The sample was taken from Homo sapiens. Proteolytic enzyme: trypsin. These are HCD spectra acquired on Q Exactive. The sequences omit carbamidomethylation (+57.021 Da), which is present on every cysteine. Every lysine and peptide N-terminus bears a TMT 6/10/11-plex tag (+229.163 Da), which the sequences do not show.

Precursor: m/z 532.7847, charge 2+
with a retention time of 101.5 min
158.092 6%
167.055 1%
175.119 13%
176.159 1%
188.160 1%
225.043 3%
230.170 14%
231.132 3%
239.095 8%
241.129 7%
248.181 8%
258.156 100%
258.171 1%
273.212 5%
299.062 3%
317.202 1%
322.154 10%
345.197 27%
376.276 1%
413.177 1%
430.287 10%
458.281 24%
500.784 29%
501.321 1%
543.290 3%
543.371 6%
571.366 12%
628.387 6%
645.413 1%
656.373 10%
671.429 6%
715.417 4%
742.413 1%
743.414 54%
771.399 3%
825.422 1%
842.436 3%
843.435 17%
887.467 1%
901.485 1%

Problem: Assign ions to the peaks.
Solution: y1-NH3 at 158.092 | y1 at 175.119 | intact tag at 230.170 | y4-NH3++ at 239.095 | y2-CH4SO at 258.156 | a1 at 317.202 | y2 at 322.154 | b1 at 345.197 | a2 at 430.287 | b2 at 458.281 | precursor-CH4SO++ at 500.784 | y5-CH4SO at 543.290 | a3 at 543.371 | b3 at 571.366 | b4 at 628.387 | y6-CH4SO at 656.373 | a5 at 715.417 | b5 at 743.414

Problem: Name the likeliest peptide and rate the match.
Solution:
1. DLIGDM[Oxidation]R (prob. 0.99)

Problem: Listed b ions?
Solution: b1, b2, b3, b4 and b5.

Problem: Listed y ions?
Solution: y1 and y2.

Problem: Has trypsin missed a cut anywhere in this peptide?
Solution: None present.